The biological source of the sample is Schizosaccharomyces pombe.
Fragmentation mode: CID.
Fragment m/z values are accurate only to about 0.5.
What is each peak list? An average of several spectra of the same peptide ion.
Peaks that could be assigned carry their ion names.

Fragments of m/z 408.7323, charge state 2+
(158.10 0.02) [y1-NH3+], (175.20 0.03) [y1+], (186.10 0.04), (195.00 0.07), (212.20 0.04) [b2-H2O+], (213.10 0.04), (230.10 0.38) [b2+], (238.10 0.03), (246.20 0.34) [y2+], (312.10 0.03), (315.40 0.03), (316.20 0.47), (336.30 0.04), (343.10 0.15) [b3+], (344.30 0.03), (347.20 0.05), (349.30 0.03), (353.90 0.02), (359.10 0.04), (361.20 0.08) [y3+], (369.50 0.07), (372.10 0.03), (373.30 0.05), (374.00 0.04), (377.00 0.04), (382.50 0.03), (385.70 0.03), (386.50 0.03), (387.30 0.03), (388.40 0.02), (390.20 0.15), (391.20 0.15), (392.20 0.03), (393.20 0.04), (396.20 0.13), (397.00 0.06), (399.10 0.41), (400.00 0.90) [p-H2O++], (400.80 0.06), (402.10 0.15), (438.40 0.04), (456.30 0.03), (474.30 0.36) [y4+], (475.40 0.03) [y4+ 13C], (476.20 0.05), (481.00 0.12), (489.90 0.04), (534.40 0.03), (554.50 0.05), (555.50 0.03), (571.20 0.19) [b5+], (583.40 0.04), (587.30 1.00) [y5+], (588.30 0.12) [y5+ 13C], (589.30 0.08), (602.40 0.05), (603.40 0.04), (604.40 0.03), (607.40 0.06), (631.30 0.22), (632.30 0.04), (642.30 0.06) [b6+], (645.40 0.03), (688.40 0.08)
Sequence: TQIIDAR
Probability correct: 98%
Modified residues: none
Organism: Schizosaccharomyces pombe
Stretches of unproven order: T1-Q2